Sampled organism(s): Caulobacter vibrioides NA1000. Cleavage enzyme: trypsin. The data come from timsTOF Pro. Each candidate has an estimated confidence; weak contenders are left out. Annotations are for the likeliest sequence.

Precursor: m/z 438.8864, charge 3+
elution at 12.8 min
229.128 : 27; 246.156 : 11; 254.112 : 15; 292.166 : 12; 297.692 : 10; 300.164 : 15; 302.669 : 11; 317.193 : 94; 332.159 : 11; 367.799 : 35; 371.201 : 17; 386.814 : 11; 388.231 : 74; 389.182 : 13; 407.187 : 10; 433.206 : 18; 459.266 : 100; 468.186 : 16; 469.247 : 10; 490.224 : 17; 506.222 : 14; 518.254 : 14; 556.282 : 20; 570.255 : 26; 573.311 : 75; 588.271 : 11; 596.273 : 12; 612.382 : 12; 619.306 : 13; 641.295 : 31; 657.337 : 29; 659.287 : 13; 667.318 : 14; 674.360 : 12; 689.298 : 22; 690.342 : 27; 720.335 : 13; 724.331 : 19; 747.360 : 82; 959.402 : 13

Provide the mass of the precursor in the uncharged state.
1313.637 Da, from (m/z − 1.00728) × 3.

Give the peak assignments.
y2 +AR (246.156); y3 +A (317.193); y4 +A (388.231); y5 +A (459.266); y6 +N (573.311); y7 +T (674.360); b2 +YK (292.166); b3 +D (407.187); b4 +Y (570.255); b5 +A (641.295); y2-NH3 (229.128); y3-NH3 (300.164); y4-NH3 (371.201); y6-NH3 (556.282); y7-NH3 (657.337); b3-H2O (389.182); b6-H2O (724.331); parent-NH3+++ (433.206)

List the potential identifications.
YKDYATNAAAAR
P(correct): 0.99
Runners-up: none found

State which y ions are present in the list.
y2, y3, y4, y5, y6 and y7.